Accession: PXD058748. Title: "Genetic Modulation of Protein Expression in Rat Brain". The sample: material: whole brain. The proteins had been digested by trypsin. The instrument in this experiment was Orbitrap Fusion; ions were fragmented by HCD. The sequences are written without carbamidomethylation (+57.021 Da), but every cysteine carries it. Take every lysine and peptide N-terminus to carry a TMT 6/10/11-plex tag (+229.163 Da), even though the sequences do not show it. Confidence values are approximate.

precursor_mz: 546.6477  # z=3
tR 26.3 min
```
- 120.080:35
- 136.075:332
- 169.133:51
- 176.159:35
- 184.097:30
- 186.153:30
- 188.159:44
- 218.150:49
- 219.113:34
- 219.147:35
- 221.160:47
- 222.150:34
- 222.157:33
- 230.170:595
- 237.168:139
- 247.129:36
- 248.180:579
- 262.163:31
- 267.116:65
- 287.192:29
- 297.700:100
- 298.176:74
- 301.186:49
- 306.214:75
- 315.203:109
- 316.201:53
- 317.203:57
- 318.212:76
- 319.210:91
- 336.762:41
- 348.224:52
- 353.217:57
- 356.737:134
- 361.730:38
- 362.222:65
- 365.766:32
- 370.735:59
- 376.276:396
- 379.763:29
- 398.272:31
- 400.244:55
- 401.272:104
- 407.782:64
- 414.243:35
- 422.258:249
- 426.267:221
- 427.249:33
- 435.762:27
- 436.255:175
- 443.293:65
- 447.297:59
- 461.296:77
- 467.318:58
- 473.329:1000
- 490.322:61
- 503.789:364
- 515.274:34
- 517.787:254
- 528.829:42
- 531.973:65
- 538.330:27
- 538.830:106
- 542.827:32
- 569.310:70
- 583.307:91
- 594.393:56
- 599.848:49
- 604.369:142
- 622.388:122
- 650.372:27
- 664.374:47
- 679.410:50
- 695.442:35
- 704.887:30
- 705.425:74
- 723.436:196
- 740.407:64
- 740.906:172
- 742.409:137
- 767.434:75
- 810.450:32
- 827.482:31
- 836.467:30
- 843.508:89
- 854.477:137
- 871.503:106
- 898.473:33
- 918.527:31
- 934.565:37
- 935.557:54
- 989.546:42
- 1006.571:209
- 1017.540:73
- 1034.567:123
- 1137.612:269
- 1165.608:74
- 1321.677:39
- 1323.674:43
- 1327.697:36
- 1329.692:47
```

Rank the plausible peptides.
GRPVTMYMPK
Probability: 99%

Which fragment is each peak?
y1 (376.276), y2 (473.329), y2(2+) (237.168), y3 (604.369), y4 (767.434), y5 (898.473), b1 (287.192), b2 (443.293), b2(2+) (222.150), b5(2+) (370.735), b6 (871.503), b6(2+) (436.255), b7 (1034.567), b7(2+) (517.787), b8 (1165.608), b8(2+) (583.307), b2-NH3 (426.267), b3-NH3(2+) (262.163), b4-NH3 (622.388), b5-NH3 (723.436), b5-H2O(2+) (361.730), b5-NH3(2+) (362.222), b6-NH3 (854.477), b6-H2O(2+) (427.249), b7-NH3 (1017.540), a6 (843.508), a7 (1006.571), a8 (1137.612), internal PVT (298.176), immonium Y (136.075), whole tag (230.170)

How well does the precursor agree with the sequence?
We calculate m/z 546.6472, so the error is +0.8 ppm.

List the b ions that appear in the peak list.
b1, b2, b5, b6, b7 and b8.

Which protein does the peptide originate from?
Echinoderm microtubule-associated protein-like 1 (Eml1, Q4V8C3), residues 192 to 201.